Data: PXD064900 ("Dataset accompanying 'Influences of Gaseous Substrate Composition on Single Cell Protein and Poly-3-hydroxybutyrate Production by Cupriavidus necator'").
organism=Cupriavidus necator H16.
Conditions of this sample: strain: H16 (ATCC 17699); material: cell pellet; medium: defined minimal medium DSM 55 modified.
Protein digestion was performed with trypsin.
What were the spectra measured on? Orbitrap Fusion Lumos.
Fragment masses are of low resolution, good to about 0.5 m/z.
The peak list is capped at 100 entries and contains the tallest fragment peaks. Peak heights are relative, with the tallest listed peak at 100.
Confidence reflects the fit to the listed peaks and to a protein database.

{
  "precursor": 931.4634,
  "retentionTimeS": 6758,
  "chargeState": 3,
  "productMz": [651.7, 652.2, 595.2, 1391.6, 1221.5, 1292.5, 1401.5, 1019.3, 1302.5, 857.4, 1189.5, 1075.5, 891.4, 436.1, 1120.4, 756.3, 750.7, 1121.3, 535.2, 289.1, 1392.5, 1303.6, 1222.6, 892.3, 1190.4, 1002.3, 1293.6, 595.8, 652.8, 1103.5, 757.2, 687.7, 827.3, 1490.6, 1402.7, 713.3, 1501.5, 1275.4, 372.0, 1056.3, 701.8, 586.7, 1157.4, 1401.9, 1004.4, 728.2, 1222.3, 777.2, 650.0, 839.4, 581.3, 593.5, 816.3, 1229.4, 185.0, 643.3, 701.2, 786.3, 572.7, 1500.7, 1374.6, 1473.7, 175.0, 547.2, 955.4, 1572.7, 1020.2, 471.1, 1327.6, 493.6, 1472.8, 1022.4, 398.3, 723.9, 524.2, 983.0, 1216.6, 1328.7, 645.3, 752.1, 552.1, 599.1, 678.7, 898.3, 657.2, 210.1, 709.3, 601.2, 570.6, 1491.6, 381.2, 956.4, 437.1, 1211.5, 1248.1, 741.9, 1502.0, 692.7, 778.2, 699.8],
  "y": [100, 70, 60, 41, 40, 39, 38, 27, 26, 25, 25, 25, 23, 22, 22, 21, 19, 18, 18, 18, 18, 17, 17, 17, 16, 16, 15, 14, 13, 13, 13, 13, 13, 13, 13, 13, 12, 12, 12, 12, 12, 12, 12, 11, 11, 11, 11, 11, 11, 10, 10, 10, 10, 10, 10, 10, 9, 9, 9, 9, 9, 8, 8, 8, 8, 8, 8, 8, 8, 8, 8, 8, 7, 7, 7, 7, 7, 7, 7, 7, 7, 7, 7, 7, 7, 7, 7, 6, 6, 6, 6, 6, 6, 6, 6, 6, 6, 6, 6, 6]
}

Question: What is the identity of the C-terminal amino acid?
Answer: Arginine, i.e. R.

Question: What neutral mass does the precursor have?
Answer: 2791.368 Da, where the mass equals 3 times (m/z − 1.00728).

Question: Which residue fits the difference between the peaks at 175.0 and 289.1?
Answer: The two peaks differ by 114.1; this matches asparagine (N), residue mass 114.0.

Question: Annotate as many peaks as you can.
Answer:
175.0  y(1)
289.1  y(2)
436.1  y(3)
535.2  y(4)
777.2  y(6)
891.4  y(7)
1120.4  y(9)
1221.5  y(10)
1292.5  y(11)
1391.6  y(12)
1490.6  y(13)
643.3  b(6)
756.3  b(7)
857.4  b(8)
1004.4  b(9)
1189.5  b(11)
595.2  b(11)^2+
1302.5  b(12)
651.7  b(12)^2+
1401.5  b(13)
701.8  b(13)^2+
1500.7  b(14)
750.7  b(14)^2+
786.3  b(15)^2+
645.3  y(5)-18
1002.3  y(8)-17
1103.5  y(9)-17
839.4  b(8)-18
741.9  b(14)-18^2+
1019.3  y(8) or y(18)^2+
1075.5  b(10) or y(19)^2+
437.1  y(3) iso1
757.2  b(7) iso1
778.2  y(6) iso1
892.3  y(7) iso1
1121.3  y(9) iso1
1190.4  b(11) iso1
1222.3  y(10) iso1
1293.6  y(11) iso1
1392.5  y(12) iso1
1491.6  y(13) iso1

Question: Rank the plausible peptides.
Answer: ADERGNITFANLVVATTQNNQVM[Oxidation]NR
Estimated confidence: near certain
Not ruled out: none found

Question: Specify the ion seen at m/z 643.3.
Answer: That peak, m/z 643.3, is b(6): the first 6 residues (ADERGN), charge 1+.